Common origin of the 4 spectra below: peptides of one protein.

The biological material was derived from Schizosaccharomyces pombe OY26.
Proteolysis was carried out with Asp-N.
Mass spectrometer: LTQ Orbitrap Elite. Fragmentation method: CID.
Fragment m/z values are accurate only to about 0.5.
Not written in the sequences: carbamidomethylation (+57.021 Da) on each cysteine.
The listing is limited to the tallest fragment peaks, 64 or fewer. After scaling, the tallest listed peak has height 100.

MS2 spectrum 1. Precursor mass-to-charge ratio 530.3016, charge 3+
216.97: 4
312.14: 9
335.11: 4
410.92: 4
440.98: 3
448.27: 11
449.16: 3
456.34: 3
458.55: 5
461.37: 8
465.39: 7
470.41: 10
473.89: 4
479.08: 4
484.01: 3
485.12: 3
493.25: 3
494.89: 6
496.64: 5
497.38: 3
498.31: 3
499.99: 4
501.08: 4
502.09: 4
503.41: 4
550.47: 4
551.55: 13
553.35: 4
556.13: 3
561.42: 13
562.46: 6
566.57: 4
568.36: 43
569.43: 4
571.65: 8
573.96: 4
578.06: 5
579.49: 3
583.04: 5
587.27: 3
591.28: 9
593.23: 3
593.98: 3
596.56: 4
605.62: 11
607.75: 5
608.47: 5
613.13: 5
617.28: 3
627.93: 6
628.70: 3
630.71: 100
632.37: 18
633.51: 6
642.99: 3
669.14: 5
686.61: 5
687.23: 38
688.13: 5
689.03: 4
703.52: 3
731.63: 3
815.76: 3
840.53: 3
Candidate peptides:
#1 DTLPRTSSVAIISTK (confidence 99%)
Labelled peaks: 335.11: y3; 448.27: y4; 561.42: y5; 632.37: y6; 630.71: y12^2; 687.23: y13^2; 571.65: b11^2; 312.14: b3-H2O; 470.41: b9-H2O^2; 449.16: y4 iso1; 562.46: y5 iso1; 633.51: y6 iso1

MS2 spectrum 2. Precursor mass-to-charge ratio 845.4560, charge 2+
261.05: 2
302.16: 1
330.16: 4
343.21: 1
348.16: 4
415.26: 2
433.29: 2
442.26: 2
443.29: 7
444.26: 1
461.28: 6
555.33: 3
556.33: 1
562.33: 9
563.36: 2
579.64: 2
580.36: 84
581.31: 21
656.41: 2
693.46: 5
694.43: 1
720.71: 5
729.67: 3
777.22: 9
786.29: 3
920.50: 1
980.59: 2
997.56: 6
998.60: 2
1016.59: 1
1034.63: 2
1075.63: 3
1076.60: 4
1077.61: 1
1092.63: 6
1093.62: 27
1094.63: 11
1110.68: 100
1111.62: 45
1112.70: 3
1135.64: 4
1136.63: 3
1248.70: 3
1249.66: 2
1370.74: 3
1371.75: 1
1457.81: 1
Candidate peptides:
#1 DLNVLTNNLIPYSLT (confidence 99%)
Labelled peaks: 580.36: y5; 693.46: y6; 1135.64: y10; 1248.70: y11; 343.21: b3; 442.26: b4; 555.33: b5; 656.41: b6; 997.56: b9; 1110.68: b10; 1370.74: b12; 1457.81: b13; 562.33: y5-H2O; 1016.59: y9-H2O; 980.59: b9-NH3; 1092.63: b10-H2O; 1093.62: b10-NH3; 563.36: y5-H2O iso1; 581.31: y5 iso1; 694.43: y6 iso1; 998.60: b9 iso1; 1094.63: b10-NH3 iso1; 1111.62: b10 iso1; 1136.63: y10 iso1; 1249.66: y11 iso1; 1371.75: b12 iso1

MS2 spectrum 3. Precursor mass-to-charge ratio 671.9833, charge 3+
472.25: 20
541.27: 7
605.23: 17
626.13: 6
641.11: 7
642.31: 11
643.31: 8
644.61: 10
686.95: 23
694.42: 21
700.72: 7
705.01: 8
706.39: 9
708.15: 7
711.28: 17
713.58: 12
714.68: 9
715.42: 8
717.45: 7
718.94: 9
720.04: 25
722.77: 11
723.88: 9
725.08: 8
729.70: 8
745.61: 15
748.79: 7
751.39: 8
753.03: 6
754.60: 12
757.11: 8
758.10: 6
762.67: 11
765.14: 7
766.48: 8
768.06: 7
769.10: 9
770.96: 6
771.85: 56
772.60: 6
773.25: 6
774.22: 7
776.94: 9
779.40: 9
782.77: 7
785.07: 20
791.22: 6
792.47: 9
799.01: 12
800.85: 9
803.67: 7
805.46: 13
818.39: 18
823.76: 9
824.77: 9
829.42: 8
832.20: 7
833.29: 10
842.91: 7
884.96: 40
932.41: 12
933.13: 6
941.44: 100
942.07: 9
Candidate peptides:
#1 DYRFEPSWQYGLPELN (confidence 99%)
Labelled peaks: 472.25: y4; 642.31: y6; 805.46: y7; 711.28: b5; 541.27: b8^2; 605.23: b9^2; 686.95: b10^2; 715.42: b11^2; 771.85: b12^2; 884.96: b14^2; 941.44: b15^2

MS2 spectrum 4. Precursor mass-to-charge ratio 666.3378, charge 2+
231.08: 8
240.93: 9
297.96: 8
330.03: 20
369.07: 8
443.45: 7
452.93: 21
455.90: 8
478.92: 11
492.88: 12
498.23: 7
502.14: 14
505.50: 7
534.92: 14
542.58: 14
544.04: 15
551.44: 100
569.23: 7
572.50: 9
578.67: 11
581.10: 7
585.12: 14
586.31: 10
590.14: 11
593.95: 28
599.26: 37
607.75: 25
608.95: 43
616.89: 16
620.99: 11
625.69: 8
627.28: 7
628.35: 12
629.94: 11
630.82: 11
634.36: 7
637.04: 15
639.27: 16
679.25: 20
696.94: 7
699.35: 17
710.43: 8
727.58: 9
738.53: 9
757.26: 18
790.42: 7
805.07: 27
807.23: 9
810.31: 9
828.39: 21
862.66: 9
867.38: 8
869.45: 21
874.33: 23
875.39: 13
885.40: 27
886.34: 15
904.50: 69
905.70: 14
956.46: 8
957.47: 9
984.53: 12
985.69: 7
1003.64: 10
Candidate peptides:
#1 DDVKKLEEEGAV (confidence 99%)
Labelled peaks: 874.33: y8; 551.44: y10^2; 608.95: y11^2; 231.08: b2; 330.03: b3; 699.35: b6; 828.39: b7; 957.47: b8; 569.23: b5-NH3; 810.31: b7-H2O; 875.39: y8 iso1

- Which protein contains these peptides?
  Protein arg11, mitochondrial (arg11, P31318).

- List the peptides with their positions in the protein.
  DTLPRTSSVAIISTK (312-326), DDVKKLEEEGAV (627-638), DYRFEPSWQYGLPELN (672-687), DLNVLTNNLIPYSLT (743-757).

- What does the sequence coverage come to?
  Sequence coverage: 58/885 residues, 7%.